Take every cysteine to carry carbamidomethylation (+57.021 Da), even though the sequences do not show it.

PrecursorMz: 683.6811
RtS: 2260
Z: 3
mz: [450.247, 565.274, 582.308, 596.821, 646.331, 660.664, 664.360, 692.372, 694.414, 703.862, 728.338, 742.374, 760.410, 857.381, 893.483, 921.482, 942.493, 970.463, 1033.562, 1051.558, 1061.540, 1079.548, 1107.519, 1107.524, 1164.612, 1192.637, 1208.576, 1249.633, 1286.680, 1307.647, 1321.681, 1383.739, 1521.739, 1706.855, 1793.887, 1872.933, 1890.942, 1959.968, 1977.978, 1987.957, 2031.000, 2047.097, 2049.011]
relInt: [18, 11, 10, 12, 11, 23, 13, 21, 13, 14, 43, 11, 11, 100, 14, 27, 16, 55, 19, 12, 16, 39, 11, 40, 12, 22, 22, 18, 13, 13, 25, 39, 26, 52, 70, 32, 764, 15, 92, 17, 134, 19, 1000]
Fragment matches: y4 at 450.25, y5 at 565.27, y6 at 728.34, y7 at 857.38, y8 at 970.46, y9 at 1107.52, y10 at 1208.58, y11 at 1307.65, y12^2 at 703.86, y13 at 1521.74, y15 at 1706.86, y16 at 1793.89, y17 at 1890.94, y18 at 1977.98, b8 at 742.37, b10 at 942.49, b11 at 1079.55, b12 at 1192.64, b12^2 at 596.82, b13 at 1321.68, y17-18 at 1872.93, y18-18 at 1959.97, b11-18 at 1061.54, a11 at 1051.56, prec at 2049.01
Putative peptide: ASPSGKDVVTHIEYDAFGR
Conf.: 99%
Modified residues: none
Matched intensity: 86%
Cleavages seen: 14 of 18
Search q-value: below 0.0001

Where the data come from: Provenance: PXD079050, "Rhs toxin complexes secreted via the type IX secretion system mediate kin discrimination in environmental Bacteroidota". Sample from Chryseobacterium nematophagum. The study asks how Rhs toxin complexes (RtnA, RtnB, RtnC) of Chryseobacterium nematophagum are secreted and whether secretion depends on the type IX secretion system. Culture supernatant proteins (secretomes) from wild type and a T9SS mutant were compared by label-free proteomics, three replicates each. Sample conditions: material: culture supernatant (secreted proteins); genotype: wild type; time: overnight culture; extract: TCA precipitation. The protease used was trypsin. For these measurements the instrument was timsTOF HT.